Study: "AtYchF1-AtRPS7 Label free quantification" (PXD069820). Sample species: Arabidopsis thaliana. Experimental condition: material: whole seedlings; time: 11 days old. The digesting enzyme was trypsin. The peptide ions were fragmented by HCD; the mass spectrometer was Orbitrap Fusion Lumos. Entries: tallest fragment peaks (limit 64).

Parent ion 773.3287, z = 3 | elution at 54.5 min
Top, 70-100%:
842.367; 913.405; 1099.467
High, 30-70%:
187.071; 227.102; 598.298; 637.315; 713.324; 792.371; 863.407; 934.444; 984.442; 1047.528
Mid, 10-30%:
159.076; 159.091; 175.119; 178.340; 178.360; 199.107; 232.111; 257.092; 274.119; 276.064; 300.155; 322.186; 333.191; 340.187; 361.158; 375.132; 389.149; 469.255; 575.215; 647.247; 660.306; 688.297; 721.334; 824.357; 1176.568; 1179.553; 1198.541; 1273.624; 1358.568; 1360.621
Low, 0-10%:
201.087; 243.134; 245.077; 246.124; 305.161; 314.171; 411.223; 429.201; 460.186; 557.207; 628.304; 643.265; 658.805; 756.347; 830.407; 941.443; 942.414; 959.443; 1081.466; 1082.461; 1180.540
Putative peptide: GEIC[Carbamidomethyl]DINGTC[Carbamidomethyl]VDAAEDEFFR (0.99)
Monoisotopic mass: 2316.9627 Da
Bond coverage: 16 of 19
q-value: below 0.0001
Stretches of unproven order: G1-E2, N7-T9
Peak identities:
1099.47	y9
913.41	y7
842.37	y6
713.32	y5
984.44	y8
598.30	y4
187.07	b2
389.15	int IC[Carbamidomethyl]D
175.12	y1
1198.54	y10
469.26	y3
300.16	b3
276.06	int C[Carbamidomethyl]D
688.30	b6
375.13	int C[Carbamidomethyl]VD
575.22	b5
159.08	a2
322.19	y2
1358.57	y11
824.36	y6-H2O
660.31	a6
460.19	b4
1082.46	y9-H2O 13C
557.21	b5-H2O
1081.47	y9-H2O
201.09	int AE
245.08	int ED
305.16	y2-NH3
243.13	int EI
Probably co-isolated: WSPELAAAC[Carbamidomethyl]EVWK (2+, m/z 773.87): b2 274.12, y2 333.19, y5 721.33, y6 792.37, y7 863.41, y8 934.44, y9 1047.53, y10 1176.57, y11 1273.62